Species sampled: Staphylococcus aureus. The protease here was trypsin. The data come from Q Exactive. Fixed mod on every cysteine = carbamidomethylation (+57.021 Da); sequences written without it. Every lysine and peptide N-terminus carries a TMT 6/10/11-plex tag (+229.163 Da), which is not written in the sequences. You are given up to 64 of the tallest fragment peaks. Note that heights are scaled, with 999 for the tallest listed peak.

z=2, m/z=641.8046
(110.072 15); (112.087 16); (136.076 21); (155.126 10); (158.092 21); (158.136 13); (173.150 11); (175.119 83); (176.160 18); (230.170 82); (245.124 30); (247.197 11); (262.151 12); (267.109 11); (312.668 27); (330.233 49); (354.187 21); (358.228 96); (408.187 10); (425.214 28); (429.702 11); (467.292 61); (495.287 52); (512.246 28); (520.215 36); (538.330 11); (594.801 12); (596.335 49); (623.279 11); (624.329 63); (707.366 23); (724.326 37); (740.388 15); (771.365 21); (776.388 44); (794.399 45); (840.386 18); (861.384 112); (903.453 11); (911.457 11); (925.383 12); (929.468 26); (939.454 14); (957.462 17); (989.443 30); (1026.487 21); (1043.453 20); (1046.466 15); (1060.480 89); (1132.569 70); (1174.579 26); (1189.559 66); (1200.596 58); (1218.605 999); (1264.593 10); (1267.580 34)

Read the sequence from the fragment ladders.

Precursor neutral mass is 1281.595 Da (m/z 641.8046, charge state 2+).

The y series is read from the C-terminus and starts from water plus a proton (19.018):
y1 175.119: +156.101 = R
y2 262.151: +87.032 = S
y3 425.214: +163.063 = Y
y4 512.246: +87.032 = S
y? 925.383: +413.137 = an unread stretch
Remaining mass between the last y ion and MH+: 357.22 = Q with the terminal +229.16

b ladder as read from the N-terminus, with a proton (1.007) as the base:
b1 358.228: +357.221 = Q with the terminal +229.16
b2 495.287: +137.059 = H
b3 624.329: +129.042 = E
b4 771.365: +147.036 = M(+15.99)

Record: peptide QHEM[Oxidation]SYSR, matched; mass 1281.597 Da, calculated.

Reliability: confident, 99%
Fragment ions: 861.384 is y7-CH4SO; 358.228 is b1; 175.119 is y1; 230.170 is tag ion; 624.329 is b3; 467.292 is a2; 495.287 is b2; 330.233 is a1; 596.335 is a3; 794.399 is b5-CH4SO; 724.326 is y6-CH4SO; 245.124 is y2-NH3; 512.246 is y4; 425.214 is y3; 707.366 is b4-CH4SO; 136.076 is imm Y; 158.092 is y1-NH3; 771.365 is b4; 840.386 is b5-H2O; 957.462 is b6-CH4SO; 112.087 is imm R-NH3; 110.072 is imm H; 262.151 is y2; 925.383 is y7; 429.702 is b5(2+); 408.187 is y3-NH3